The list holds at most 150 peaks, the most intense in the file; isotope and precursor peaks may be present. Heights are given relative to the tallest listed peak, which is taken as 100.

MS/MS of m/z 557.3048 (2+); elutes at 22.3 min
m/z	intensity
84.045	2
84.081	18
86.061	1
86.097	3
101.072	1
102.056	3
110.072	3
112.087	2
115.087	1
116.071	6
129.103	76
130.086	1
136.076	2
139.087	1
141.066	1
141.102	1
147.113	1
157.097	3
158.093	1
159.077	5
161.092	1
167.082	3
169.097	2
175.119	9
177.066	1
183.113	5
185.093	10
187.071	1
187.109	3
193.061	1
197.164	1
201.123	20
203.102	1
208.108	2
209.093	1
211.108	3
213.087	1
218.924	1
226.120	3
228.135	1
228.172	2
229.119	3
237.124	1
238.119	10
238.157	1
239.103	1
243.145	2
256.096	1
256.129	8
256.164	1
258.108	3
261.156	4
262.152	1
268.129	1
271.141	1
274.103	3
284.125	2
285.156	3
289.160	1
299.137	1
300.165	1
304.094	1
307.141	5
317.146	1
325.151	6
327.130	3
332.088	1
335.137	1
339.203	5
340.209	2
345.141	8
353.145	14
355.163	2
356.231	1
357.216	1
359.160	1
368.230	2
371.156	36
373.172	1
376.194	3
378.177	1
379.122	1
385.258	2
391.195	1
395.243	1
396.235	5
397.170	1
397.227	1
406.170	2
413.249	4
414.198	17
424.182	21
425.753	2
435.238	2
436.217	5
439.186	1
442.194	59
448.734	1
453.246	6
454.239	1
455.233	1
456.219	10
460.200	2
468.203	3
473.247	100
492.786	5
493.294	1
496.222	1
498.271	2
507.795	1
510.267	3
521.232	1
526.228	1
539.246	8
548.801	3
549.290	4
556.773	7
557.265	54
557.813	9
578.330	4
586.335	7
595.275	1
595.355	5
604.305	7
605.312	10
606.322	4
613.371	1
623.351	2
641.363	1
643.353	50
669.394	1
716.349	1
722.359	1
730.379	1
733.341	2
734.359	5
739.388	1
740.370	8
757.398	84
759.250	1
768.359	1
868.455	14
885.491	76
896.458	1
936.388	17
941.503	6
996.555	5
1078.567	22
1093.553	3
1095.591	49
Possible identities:
#1 EVKNGIPSNR: 0.99
Modified residues: none | Molecular formula: C46H80N16O16 | Theoretical neutral mass: 1112.5938 Da | Species: Homo sapiens | Precursor neutral mass: 1112.595 Da
Annotated peaks:
mz,ion
84.045,E-H2O immonium
84.081,K-NH3 immonium
86.097,L/I immonium
102.056,a1
112.087,R-NH3 immonium
157.097,PS-CO internal
158.093,y1-NH3
167.082,PS-H2O internal
175.119,y1
185.093,PS internal
201.123,a2
211.108,b2-H2O
228.172,VK internal
229.119,b2
243.145,KN internal
256.129,b5-NH3 2+
285.156,y5-NH3 2+
289.160,y2
299.137,PSN internal
300.165,KNG internal
339.203,b3-H2O
340.209,b3-H2O isotope
357.216,b3
376.194,y3
413.249,KNGI internal
453.246,b4-H2O
455.233,y4-H2O
456.219,y4-NH3
473.247,y4
492.786,y9 2+
510.267,b5-H2O
586.335,y5
613.371,a6
623.351,b6-H2O
641.363,b6
643.353,y6
739.388,y7-H2O
740.370,y7-NH3
757.398,y7
885.491,y8

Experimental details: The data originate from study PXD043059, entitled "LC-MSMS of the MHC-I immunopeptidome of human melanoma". organism=Homo sapiens. Sample conditions: extract: MHC class I immunoprecipitated peptides. These are peptides measured without any protease digest. Instrument used: orbitrap.